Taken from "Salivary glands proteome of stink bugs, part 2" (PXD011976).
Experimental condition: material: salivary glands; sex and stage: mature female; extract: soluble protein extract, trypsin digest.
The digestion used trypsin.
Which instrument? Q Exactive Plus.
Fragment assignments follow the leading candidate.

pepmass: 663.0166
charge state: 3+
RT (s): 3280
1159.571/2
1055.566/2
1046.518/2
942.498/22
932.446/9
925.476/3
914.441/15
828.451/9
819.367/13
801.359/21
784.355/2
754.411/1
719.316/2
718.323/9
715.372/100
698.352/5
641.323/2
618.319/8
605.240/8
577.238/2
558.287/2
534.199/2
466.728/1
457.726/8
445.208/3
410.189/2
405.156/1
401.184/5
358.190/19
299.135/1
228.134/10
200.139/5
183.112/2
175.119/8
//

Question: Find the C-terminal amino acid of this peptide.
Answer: Arginine [R].

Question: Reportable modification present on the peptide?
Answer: Affirmative: carbamidomethylation on C1.

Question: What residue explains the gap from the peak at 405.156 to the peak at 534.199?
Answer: Gap: 129.043 | Match: glutamate (E) | Residue mass: 129.043

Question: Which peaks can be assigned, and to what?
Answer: 175.119 is y1 +R; 618.319 is y5; 715.372 is y6 +P; 358.190 is y6++; 828.451 is y7 +L; 942.498 is y8 +N; 1055.566 is y9 +I; 405.156 is b3 +C[Carbamidomethyl]PF; 534.199 is b4 +E; 605.240 is b5 +A; 718.323 is b6 +I; 819.367 is b7 +T; 932.446 is b8 +I; 1159.571 is b10 +IN; 698.352 is y6-NH3; 925.476 is y8-NH3; 801.359 is b7-H2O; 914.441 is b8-H2O; 577.238 is a5; 200.139 is internal-IN-CO; 228.134 is internal-IN; 299.135 is internal-PSN; 445.208 is internal-PFEA; 558.287 is internal-PFEAI

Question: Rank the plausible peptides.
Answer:
1) C[Carbamidomethyl]PFEAITIINLPSNLER, 98%

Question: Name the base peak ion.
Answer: What appears at m/z 715.372 is y6, namely the last 6 residues (PSNLER), charge 1+.

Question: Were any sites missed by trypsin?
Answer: Zero.

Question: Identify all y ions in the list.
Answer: y1, y5, y6, y7, y8 and y9.

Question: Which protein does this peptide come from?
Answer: ATP-binding cassette sub-family E member 1 (NEZAVI_LOCUS3029, A0A9P0EBN7), residues 73 to 89.